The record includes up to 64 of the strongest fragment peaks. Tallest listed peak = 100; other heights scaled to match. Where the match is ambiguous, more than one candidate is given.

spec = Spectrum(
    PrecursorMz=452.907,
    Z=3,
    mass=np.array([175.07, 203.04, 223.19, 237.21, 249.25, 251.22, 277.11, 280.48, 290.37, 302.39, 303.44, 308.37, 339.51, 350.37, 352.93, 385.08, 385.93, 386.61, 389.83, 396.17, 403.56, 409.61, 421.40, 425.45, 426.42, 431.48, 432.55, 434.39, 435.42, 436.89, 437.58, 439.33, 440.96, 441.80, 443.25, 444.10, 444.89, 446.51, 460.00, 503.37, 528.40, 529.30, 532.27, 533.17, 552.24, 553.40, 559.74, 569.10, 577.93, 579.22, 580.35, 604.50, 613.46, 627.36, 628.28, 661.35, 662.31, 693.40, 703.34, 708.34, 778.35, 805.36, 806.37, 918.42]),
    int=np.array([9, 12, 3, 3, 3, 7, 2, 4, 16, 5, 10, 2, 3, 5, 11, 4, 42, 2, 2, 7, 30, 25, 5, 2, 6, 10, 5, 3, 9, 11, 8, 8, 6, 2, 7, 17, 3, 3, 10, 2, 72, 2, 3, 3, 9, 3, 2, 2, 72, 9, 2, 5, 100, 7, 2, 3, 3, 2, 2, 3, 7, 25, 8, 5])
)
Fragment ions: 175.07 y1 +R; 579.22 y4 +FEK; 290.37 y4^2+; 708.34 y5 +E; 805.36 y6 +P; 918.42 y7 +L; 460.00 y7^2+; 528.40 y8^2+ +H; 577.93 y9^2+ +V; 385.93 y9^3+; 613.46 y10^2+ +A; 203.04 b2 +MA; 552.24 b5 +VHL; 778.35 b7 +PE; 389.83 b7^2+; 553.40 b5 13C; 580.35 y4 13C; 806.37 y6 13C
Ranked matches:
1. MAVHLPEFEKR (99%)
Modifications: none | Chemical formula: C61H97N17O16S | Measured neutral mass: 1355.699 Da

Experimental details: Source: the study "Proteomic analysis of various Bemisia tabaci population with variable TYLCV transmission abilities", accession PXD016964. The sample material stems from Bemisia tabaci. The sample: material: whole adult insects; medium: cotton seedlings. The digest was prepared with trypsin. Analysis was carried out on LTQ Orbitrap Velos. Fragment tolerance: 0.5 m/z.